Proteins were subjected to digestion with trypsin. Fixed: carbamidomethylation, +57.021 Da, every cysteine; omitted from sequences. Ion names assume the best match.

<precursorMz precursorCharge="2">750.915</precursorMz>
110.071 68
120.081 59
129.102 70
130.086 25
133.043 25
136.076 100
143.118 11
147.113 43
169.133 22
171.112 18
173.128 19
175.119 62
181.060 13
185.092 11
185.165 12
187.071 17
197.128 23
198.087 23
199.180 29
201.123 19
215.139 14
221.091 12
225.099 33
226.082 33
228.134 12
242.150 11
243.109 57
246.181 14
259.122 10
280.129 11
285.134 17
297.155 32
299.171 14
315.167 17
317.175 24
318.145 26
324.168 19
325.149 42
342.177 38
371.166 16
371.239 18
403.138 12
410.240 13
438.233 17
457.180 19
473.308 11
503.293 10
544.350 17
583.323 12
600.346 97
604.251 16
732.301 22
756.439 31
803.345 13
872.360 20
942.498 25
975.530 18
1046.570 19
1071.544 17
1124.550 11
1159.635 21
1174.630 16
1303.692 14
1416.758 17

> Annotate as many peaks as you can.
- y1, 147.113
- y2, 246.181
- y4, 473.308
- y5, 544.350
- y9, 975.530
- y10, 1046.570
- b2, 243.109
- b3, 342.177
- y1-H2O, 129.102
- y1-NH3, 130.086
- b2-H2O, 225.099
- b2-NH3, 226.082
- b3-H2O, 324.168
- b3-NH3, 325.149
- b4-NH3, 438.233
- b11-H2O, 1124.550
- IAN internal, 299.171
- immonium C(cam), 133.043

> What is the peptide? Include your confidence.
QNVLAACSIANIVK (99%)

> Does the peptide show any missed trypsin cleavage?
None present.

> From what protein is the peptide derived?
T-complex protein 1 subunit alpha (A0A3Q0KCS6), residues 17 to 30.

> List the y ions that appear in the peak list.
y1, y2, y4, y5, y9 and y10.

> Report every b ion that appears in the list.
b2 and b3.